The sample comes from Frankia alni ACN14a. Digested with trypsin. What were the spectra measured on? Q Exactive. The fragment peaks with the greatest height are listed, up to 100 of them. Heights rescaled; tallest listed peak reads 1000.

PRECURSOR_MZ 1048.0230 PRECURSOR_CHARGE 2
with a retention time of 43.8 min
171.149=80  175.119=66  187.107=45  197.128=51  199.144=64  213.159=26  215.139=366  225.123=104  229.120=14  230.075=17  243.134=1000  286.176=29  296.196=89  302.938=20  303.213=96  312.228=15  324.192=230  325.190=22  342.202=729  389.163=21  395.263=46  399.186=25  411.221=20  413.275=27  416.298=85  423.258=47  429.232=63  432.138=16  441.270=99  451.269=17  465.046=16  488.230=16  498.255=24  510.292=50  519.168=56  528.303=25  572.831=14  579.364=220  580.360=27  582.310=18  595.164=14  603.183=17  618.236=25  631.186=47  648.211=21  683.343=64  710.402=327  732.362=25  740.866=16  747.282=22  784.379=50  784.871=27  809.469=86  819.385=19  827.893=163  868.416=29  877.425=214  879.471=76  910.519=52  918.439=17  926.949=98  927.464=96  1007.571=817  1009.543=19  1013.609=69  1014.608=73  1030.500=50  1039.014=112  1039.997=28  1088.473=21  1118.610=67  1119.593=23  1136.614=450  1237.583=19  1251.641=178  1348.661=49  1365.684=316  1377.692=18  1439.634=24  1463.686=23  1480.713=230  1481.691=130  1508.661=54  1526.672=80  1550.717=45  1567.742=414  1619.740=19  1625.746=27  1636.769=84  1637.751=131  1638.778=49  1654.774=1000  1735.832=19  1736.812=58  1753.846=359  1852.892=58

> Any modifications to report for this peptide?
None.

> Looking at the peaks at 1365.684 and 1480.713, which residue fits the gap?
Observed difference: 115.029. Matching residue: aspartate (D). Residue mass: 115.027.

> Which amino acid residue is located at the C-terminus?
K, lysine.

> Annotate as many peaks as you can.
303.21 (y2); 416.30 (y3); 579.36 (y4); 710.40 (y5); 809.47 (y6); 910.52 (y7); 1007.57 (y8); 1136.61 (y9); 1251.64 (y10); 1365.68 (y11); 683.34 (y11^2); 1480.71 (y12); 740.87 (y12^2); 1567.74 (y13); 784.38 (y13^2); 1654.77 (y14); 827.89 (y14^2); 1753.85 (y15); 877.43 (y15^2); 243.13 (b2); 342.20 (b3); 441.27 (b4); 528.30 (b5); 1088.47 (b10); 1118.61 (y9-H2O); 1119.59 (y9-NH3); 1348.66 (y11-NH3); 1463.69 (y12-NH3); 1550.72 (y13-NH3); 1636.77 (y14-H2O); 1637.75 (y14-NH3); 819.39 (y14-NH3^2); 1735.83 (y15-H2O); 1736.81 (y15-NH3); 868.42 (y15-H2O^2); 918.44 (y16-NH3^2); 225.12 (b2-H2O); 324.19 (b3-H2O); 423.26 (b4-H2O); 510.29 (b5-H2O); 215.14 (a2); 413.28 (a4); 1039.01 (precursor-H2O^2); 171.15 (internal-VV-CO); 187.11 (internal-VS); 199.14 (internal-VV); 213.16 (internal-LV); 230.08 (internal-DN); 286.18 (internal-VVS); 312.23 (internal-LVV); 389.16 (internal-VSSD); 432.14 (internal-SDND)

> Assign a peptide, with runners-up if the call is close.
#1 ELVVSSDNDEPTVMYLRK (prob. 0.99)